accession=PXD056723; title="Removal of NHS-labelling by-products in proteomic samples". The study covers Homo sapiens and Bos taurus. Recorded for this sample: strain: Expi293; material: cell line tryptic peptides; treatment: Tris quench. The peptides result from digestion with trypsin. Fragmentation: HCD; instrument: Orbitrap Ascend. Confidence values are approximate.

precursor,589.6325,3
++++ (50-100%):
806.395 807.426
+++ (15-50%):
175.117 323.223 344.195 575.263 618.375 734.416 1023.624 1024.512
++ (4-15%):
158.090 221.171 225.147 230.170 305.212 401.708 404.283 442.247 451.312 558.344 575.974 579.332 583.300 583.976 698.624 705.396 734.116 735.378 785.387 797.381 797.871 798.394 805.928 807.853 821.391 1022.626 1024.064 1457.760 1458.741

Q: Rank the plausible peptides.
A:
- [TMTpro]-VVDSMEDEVQRR | 0.99

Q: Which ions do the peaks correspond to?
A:
y(1)-NH3+	158.090
y(1)+	175.117
whole tag	305.212
y(5)++	344.195
y(6)++	401.708
b(1)+	404.283
y(3)-NH3+	442.247
y(4)+	558.344
y(9)++	575.263
b(3)+	618.375
b(4)+	705.396
y(6)-NH3+	785.387

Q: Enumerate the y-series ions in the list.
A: y1, y4, y5, y6 and y9.

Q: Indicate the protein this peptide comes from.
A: Phenylalanine--tRNA ligase alpha subunit (FARSA, Q9Y285, Homo sapiens), residues 128 to 139.

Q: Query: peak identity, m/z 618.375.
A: That's b(3)+ at m/z 618.375, in other words the first 3 residues (VVD), charge 1+.

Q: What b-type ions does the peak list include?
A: b1, b3 and b4.